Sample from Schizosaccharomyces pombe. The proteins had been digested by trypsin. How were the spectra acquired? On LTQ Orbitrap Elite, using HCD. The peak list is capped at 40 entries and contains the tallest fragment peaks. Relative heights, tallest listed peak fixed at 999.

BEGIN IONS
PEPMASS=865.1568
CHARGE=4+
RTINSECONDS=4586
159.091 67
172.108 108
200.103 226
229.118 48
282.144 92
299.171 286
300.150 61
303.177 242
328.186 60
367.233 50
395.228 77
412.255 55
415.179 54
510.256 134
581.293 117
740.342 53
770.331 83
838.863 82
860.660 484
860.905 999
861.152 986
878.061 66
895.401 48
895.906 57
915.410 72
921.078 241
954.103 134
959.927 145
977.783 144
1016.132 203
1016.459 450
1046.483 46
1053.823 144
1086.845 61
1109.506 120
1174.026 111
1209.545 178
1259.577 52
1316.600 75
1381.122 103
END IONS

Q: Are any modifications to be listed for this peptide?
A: No, none to report.

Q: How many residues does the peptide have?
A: 30 residues.

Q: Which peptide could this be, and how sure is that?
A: QAVLDAVEDVAEWLEIHGEDASKEEFEDQR - 0.99

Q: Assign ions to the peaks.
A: 159.091 = immonium W, 172.108 = a2, 200.103 = b2, 229.118 = LD internal, 282.144 = b3-NH3, 299.171 = b3, 303.177 = y2, 328.186 = VLD internal, 395.228 = b4-NH3, 412.255 = b4, 415.179 = DAVE internal, 510.256 = b5-NH3, 581.293 = b6-NH3, 770.331 = y13^2, 838.863 = y14^2, 860.660 = p-H2O^4, 860.905 = p-NH3^4, 861.152 = p-NH3^4 13C, 878.061 = y22^3, 895.401 = y15^2, 895.906 = y15^2 13C, 921.078 = y23^3, 954.103 = y24^3, 959.927 = y16^2, 977.783 = y25^3, 1016.132 = y26^3, 1016.459 = y17^2, 1053.823 = y27^3, 1086.845 = y28^3, 1109.506 = y18^2, 1174.026 = y19^2, 1209.545 = y20^2, 1316.600 = y22^2, 1381.122 = y23^2

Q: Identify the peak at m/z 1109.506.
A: Assignment for m/z 1109.506: y18^2, i.e. the last 18 residues (WLEIHGEDASKEEFEDQR), charge 2+.

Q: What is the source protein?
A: Endoplasmic reticulum chaperone BiP (bip1, P36604), residues 597 to 626.

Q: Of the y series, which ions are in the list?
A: y2, y13, y14, y15, y16, y17, y18, y19, y20, y22, y23, y24, y25, y26, y27 and y28.